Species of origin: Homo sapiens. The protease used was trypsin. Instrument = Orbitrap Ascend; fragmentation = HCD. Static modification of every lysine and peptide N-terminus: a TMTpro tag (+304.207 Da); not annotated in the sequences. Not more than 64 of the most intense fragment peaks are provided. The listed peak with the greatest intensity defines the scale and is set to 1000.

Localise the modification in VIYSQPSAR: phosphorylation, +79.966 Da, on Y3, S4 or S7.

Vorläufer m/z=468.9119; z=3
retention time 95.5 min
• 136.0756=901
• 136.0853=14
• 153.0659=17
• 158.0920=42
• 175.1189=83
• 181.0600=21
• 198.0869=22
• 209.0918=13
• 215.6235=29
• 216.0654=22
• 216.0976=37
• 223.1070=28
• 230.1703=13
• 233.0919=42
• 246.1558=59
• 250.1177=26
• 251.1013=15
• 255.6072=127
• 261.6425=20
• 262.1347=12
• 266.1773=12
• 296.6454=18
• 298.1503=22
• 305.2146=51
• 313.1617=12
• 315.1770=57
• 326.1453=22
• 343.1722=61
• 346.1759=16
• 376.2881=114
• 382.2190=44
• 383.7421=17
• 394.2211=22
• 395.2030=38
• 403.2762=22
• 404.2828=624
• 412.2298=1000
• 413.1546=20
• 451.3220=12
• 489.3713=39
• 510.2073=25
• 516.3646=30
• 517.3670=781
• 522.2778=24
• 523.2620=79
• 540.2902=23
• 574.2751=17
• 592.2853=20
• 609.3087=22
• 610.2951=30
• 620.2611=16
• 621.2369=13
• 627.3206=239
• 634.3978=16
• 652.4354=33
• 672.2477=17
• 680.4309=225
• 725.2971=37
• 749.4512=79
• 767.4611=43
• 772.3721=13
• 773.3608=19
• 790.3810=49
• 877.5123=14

It is S7, and not S4, that fits y4²⁺ at 255.6072, y4 at 510.2073 and b4 at 767.4611. A fit to y4²⁺ at 255.6072, b3 at 680.4309 and b4 at 767.4611 is obtained with S7 and not with Y3. Site: S7. Peptide: VIYSQPS[Phospho]AR.

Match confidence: 99%
Peak labels:
136.0756: Imm-Y
158.0920: y1-NH3
175.1189: y1
198.0869: int(SQ-H2O)
216.0976: int(SQ)
223.1070: int(YS-CO)
233.0919: int(YS-H2O)
246.1558: y2
251.1013: int(YS)
255.6072: y4²⁺
305.2146: cleaved tag
315.1770: y3-H3PO4
376.2881: a1
404.2828: b1
412.2298: y4-H3PO4
413.1546: y3
489.3713: a2
510.2073: y4
517.3670: b2
540.2902: y5-H3PO4
620.2611: y5-H2O
621.2369: y5-NH3
627.3206: y6-H3PO4
652.4354: a3
680.4309: b3
725.2971: y6
749.4512: b4-H2O
767.4611: b4
790.3810: y7-H3PO4
877.5123: b5-H2O